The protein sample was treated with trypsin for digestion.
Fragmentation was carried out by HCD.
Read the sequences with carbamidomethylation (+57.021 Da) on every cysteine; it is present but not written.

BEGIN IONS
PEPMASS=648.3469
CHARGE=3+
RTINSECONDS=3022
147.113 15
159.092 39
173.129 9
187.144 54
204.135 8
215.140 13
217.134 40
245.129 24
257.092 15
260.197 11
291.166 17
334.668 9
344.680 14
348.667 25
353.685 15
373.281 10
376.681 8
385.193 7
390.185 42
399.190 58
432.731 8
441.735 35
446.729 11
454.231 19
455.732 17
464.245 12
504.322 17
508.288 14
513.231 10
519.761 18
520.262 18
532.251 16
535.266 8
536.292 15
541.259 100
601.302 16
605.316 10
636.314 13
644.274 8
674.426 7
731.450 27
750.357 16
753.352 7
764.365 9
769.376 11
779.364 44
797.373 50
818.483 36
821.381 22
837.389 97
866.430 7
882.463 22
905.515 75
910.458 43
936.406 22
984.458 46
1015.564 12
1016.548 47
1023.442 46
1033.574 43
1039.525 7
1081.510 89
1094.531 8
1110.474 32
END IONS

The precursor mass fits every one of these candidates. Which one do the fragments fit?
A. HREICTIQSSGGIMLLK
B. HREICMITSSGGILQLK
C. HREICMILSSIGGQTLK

A, namely HREICTIQSSGGIMLLK. Compare the matched b and y ions: 17 for A, 4 for B and 4 for C.

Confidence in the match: 99%
Fragment assignments: {"147.113": "y_1", "260.197": "y_2", "373.281": "y_3", "187.144": "y_3 2+", "504.322": "y_4", "674.426": "y_6", "731.450": "y_7", "818.483": "y_8", "905.515": "y_9", "1033.574": "y_10", "536.292": "b_4", "348.667": "b_5 2+", "797.373": "b_6", "399.190": "b_6 2+", "910.458": "b_7", "455.732": "b_7 2+", "519.761": "b_8 2+", "1015.564": "y_10-H2O", "1016.548": "y_10-NH3", "508.288": "y_10-H2O 2+", "779.364": "b_6-H2O", "390.185": "b_6-H2O 2+", "446.729": "b_7-H2O 2+", "769.376": "a_6", "882.463": "a_7", "520.262": "b_8 2+ isotope"}
Apparently also in the isolation window: TLPFSNTCISR [z=2] - b_2 215.140, y_4 535.266, y_5 636.314, y_6 750.357, y_7 837.389, y_8 984.458, y_9 1081.510